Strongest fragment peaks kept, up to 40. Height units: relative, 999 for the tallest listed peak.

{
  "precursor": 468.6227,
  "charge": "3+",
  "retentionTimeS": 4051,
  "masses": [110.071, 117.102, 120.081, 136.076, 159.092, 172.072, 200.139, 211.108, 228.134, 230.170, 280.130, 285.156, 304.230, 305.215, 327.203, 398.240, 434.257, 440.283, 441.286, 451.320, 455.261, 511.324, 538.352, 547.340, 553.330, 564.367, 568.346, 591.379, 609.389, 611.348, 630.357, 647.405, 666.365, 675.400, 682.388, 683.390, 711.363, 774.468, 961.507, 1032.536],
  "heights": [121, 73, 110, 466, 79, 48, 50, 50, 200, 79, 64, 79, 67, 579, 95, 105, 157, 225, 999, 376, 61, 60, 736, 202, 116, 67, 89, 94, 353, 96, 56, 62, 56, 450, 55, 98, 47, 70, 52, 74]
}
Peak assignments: 451.320 (y1+ +K(+304.21)), 538.352 (y2+ +S), 609.389 (y3+ +A), 228.134 (b2+ +VQ), 327.203 (b3+ +V), 398.240 (b4+ +A), 511.324 (b5+ +L), 568.346 (b6+ +G), 682.388 (b7+ +N), 591.379 (y3-H2O+), 211.108 (b2-NH3+), 200.139 (a2+), 285.156 (internal LGN), 305.215 (tag ion)
Best candidate: VQVALGNIASK(+304.21)
Match confidence: 99%
Not ruled out: none
Molecular formula: C56[13C]7H111N15[15N]2O18
Calculated mass: 1402.8469 Da
Precursor error: -0.4 ppm
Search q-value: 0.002
Neutral mass: 1402.846 Da
Stretches of unproven order: V1-Q2

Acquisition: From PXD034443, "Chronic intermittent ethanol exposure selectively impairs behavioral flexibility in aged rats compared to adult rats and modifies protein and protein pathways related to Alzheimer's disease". Sampled organism(s): Rattus norvegicus. Recorded for this sample: material: hippocampus; time: young adult (8 weeks old at start); tmt mix: ethanol gavage and water gavage rats; fraction: 5. Enzyme used for proteolysis: trypsin. Instrument = Q Exactive HF.